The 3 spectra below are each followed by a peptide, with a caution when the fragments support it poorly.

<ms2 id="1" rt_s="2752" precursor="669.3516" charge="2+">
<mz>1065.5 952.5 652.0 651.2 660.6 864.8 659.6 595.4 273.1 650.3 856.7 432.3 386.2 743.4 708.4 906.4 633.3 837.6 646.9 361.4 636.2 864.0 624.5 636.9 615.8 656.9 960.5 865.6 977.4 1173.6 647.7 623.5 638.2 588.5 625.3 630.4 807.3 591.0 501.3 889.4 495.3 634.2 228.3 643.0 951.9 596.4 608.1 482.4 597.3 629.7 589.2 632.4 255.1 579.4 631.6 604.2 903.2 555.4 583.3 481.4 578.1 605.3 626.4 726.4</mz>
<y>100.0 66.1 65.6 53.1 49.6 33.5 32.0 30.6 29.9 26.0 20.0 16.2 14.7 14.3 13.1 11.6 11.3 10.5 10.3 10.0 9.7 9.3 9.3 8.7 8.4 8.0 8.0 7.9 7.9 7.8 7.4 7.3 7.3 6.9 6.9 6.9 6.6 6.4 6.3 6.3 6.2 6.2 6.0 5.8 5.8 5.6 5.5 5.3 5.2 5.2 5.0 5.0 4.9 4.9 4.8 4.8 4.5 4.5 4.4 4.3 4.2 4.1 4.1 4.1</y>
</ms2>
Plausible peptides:
1. [Carbamidomethyl]-SQIDELYATIK: 80%
2. none of these: 20%
Ion assignments:
1065.5 → y9
952.5 → y8
660.6 → precursor-H2O²⁺
595.4 → y5
273.1 → b2
432.3 → y4
386.2 → b3
743.4 → b6
708.4 → y6
906.4 → b7
837.6 → y7
361.4 → y3
960.5 → b8-NH3
977.4 → b8
1173.6 → b10-H2O
630.4 → b5
501.3 → b4
889.4 → b7-NH3
596.4 → y5+i
255.1 → b2-H2O
726.4 → b6-NH3

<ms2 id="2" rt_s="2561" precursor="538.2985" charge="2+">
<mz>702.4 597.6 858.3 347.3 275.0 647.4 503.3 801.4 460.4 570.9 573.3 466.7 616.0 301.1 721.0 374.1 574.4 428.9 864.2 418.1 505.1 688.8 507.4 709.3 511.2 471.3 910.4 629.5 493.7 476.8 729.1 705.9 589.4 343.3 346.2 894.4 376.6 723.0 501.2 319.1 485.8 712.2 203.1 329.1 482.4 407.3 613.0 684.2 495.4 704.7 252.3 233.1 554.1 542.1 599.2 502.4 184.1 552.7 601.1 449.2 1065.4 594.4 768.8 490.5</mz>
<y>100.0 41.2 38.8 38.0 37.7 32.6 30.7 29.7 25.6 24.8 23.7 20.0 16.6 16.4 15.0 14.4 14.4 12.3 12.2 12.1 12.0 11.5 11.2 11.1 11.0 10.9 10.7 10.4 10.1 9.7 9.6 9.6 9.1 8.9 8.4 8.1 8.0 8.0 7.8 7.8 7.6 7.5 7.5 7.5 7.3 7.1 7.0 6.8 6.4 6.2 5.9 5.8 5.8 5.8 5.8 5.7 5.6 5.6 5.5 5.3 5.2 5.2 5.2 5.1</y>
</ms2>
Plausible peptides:
1. [Carbamidomethyl]-C[Carbamidomethyl]GVEIISLK: 90%
Ion assignments:
702.4 → y6
858.3 → y8
347.3 → y3
275.0 → b2
503.3 → b4
801.4 → y7
460.4 → y4
573.3 → y5
616.0 → b5
374.1 → b3
729.1 → b6
346.2 → a3
329.1 → y3-H2O
684.2 → y6-H2O

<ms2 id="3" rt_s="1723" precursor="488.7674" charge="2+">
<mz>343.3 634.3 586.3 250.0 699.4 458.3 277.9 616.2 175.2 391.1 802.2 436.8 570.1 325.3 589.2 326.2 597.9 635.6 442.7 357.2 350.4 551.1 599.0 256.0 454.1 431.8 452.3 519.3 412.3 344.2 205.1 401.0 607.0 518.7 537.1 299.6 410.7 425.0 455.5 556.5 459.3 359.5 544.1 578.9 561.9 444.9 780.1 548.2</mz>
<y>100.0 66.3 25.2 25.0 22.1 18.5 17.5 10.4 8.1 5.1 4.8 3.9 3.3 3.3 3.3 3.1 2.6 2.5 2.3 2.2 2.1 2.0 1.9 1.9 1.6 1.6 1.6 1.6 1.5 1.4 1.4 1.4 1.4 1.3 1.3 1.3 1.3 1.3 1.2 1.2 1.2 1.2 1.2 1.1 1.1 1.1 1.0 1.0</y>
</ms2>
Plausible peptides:
1. [Carbamidomethyl]-GYLKDPAR: 85%
2. none of these: 15%
Ion assignments:
343.3 → y3
634.3 → b5
586.3 → y5
250.0 → a2
699.4 → y6
458.3 → y4
277.9 → b2
616.2 → b5-H2O
175.2 → y1
391.1 → b3
802.2 → b7
325.3 → y3-H2O
350.4 → y6²⁺
459.3 → y4+i

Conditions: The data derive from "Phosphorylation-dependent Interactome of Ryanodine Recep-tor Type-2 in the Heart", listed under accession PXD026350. This one is from Mus musculus. Protease for the digest: trypsin. Spectra were recorded on LTQ Orbitrap Discovery using CID fragmentation. MS2 resolution: low (0.5 m/z tolerance).